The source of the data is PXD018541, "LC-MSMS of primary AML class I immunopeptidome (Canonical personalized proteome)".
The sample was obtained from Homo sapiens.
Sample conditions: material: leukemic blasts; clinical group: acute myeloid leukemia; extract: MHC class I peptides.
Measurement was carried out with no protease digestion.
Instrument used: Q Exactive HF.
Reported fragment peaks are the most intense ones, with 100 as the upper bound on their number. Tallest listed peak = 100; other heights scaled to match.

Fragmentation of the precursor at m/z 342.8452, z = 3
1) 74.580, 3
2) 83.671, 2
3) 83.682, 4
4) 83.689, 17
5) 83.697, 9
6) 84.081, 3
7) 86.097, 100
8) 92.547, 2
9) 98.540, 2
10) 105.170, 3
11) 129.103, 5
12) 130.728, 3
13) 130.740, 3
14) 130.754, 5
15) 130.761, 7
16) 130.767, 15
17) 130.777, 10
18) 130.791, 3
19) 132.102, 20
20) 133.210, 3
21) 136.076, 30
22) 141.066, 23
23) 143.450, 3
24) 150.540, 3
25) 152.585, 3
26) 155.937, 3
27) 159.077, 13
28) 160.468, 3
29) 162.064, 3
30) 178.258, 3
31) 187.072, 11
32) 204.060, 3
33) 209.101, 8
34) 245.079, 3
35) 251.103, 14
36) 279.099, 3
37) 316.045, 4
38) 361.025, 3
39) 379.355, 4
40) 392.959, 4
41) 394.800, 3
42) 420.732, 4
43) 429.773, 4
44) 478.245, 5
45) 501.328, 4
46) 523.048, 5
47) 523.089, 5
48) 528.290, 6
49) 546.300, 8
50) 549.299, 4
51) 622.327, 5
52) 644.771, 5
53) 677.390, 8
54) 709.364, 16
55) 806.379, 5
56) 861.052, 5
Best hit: ADYKRSSSL
Estimated confidence: 0.99
Formula: C43H71N13O16 | Mass error: -0.4 ppm | Explained intensity: 48% | Taxon: Homo sapiens | Neutral mass: 1025.514 Da | Residues whose order the peaks leave open: R5-S8
What each peak is: 84.081 imm K-17 | 86.097 imm L/I | 132.102 y1 | 136.076 imm Y | 159.077 a2 | 187.072 b2 | 251.103 internal-DY-28 | 279.099 internal-DY | 420.732 y7^2 | 478.245 y8^2 | 549.299 y5 | 677.390 y6